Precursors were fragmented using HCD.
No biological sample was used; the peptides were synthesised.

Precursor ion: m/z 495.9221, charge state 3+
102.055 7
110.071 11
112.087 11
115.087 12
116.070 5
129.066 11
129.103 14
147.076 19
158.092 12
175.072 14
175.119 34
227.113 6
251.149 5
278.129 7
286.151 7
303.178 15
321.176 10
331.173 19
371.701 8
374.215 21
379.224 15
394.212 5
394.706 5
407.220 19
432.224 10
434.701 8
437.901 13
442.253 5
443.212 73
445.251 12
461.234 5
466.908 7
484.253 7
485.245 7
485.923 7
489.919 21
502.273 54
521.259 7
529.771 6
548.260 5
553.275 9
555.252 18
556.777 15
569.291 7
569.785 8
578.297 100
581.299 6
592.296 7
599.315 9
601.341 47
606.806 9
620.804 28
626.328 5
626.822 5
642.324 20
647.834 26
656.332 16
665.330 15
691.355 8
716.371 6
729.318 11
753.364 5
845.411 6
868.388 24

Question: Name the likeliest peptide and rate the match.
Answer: SSRPGREDVGAAGAR 99%

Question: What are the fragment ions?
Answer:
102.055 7 immonium E
110.071 11 n/a
112.087 11 immonium R-NH3
115.087 12 n/a
116.070 5 n/a
129.066 11 int GA
129.103 14 n/a
147.076 19 a2
158.092 12 y1-NH3
175.072 14 b2
175.119 34 y1
227.113 6 n/a
251.149 5 n/a
278.129 7 n/a
286.151 7 y3-NH3
303.178 15 y3
321.176 10 b6^2
331.173 19 b3
371.701 8 n/a
374.215 21 y4
379.224 15 n/a
394.212 5 n/a
394.706 5 n/a
407.220 19 n/a
432.224 10 n/a
434.701 8 b8-NH3^2
437.901 13 y13^3
442.253 5 n/a
443.212 73 b8^2
445.251 12 y5
461.234 5 n/a
466.908 7 y14^3
484.253 7 n/a
485.245 7 b5
485.923 7 n/a
489.919 21 precursor-H2O^3
502.273 54 y6
521.259 7 b10^2
529.771 6 y11^2
548.260 5 b11-NH3^2
553.275 9 n/a
555.252 18 int PGRED
556.777 15 b11^2
569.291 7 y12-H2O^2
569.785 8 y12-NH3^2
578.297 100 y12^2
581.299 6 n/a
592.296 7 b12^2
599.315 9 n/a
601.341 47 y7
606.806 9 n/a
620.804 28 b13^2
626.328 5 n/a
626.822 5 n/a
642.324 20 n/a
647.834 26 y13-NH3^2
656.332 16 n/a
665.330 15 n/a
691.355 8 y14-NH3^2
716.371 6 y8
729.318 11 n/a
753.364 5 b7-NH3
845.411 6 y9
868.388 24 b8-NH3